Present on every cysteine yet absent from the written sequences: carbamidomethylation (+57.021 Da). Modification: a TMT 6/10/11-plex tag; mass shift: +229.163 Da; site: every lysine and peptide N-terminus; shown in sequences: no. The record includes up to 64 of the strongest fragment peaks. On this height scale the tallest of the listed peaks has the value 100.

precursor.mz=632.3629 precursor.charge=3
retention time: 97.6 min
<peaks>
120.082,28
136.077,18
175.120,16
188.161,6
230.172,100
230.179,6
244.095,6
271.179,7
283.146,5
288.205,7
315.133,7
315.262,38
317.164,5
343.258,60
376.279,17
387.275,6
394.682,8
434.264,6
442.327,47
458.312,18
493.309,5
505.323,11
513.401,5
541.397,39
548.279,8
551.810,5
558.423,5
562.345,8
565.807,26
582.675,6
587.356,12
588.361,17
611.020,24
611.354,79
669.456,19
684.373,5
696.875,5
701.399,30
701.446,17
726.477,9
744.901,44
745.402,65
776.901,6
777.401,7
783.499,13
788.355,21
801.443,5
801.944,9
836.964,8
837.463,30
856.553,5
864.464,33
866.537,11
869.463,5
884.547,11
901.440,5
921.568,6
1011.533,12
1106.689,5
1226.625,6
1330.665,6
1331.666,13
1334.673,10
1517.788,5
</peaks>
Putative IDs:
1. IVVQGGTFYNEAVLR, probability 0.99
PTMs: only the fixed ones
Elemental formula: C84[13C]4H140N21[15N]O24
Precursor error: +8.1 ppm
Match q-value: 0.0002
Protein match: CoA-substrate-specific enzyme activase (Dhaf_2933, B8FYN3)
Location: 534-548
Species: Desulfitobacterium hafniense
Observed mass: 1894.067 Da
Order taken from the database: none
Identified fragments: 120.08 imm. F; 136.08 imm. Y; 175.12 y1; 230.17 whole tag; 244.10 int. NE; 271.18 y2-NH3; 288.21 y2; 315.13 int. NEA; 315.26 a1; 343.26 b1; 387.28 y3; 442.33 b2; 458.31 y4; 513.40 a3; 541.40 b3; 548.28 y9-NH3++; 587.36 y5; 669.46 b4; 684.37 y6-NH3; 701.40 y6; 726.48 b5; 783.50 b6; 856.55 a7; 864.46 y7; 866.54 b7-H2O; 884.55 b7; 1011.53 y8; 1226.63 y11

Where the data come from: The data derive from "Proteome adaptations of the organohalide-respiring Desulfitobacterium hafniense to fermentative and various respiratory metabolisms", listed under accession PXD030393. Organism of origin: Desulfitobacterium hafniense DCB-2. Experimental condition: strain: DCB-2; material: cells; extract: OFF-Gel peptide fraction; fraction: 07. Proteolysis was carried out with trypsin. Acquisition details: instrument Orbitrap Fusion Lumos, fragmentation HCD.